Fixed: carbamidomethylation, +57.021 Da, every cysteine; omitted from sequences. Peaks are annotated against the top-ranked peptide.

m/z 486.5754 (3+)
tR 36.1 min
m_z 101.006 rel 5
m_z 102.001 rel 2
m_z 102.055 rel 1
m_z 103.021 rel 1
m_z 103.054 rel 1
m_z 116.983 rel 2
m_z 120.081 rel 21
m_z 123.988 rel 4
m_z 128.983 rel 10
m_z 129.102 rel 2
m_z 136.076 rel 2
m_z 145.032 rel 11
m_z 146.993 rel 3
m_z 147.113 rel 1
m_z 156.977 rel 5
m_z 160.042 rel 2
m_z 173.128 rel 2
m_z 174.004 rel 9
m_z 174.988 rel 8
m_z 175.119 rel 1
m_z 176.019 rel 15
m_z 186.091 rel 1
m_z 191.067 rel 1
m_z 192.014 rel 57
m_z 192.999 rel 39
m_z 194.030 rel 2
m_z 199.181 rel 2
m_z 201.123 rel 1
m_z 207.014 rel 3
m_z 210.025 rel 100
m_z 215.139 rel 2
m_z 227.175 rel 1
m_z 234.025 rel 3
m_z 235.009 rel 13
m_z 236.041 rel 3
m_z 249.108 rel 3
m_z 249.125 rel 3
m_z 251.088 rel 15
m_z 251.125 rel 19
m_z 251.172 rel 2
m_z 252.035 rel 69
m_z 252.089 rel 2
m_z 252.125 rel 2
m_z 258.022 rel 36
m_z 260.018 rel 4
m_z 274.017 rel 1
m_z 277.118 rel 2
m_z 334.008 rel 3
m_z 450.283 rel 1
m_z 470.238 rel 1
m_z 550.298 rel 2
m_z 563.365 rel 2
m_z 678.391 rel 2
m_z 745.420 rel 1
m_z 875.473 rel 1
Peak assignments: 147.113 (y1 +K), 450.283 (y3 +FR), 563.365 (y4 +L), 678.391 (y5 +D), 470.238 (y7^2+ +NM[+15.9949]), 277.118 (b2 +FE), 129.102 (y1-18), 875.473 (y7-64), 249.125 (a2), 102.055 (imm E), 120.081 (imm F)
Possible peptides:
1) FEELNM[+15.9949]DLFRK (90%)
Modifications: oxidation on M6
Formula: C65H100N16O20S
Theoretical neutral mass: 1456.7021 Da
Share of listed intensity explained: 7%
Order not fixed by the main ion series: F1-E2, E3-L4, N5-M6, F9-R10

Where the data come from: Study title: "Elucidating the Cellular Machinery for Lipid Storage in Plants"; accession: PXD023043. Species: Nicotiana benthamiana. Experimental condition: material: leaf GFP affinity capture eluate; extract: GFP-Trap pull-down, in-gel trypsin digest. Peptides were produced with trypsin as the protease. Instrument: Q Exactive.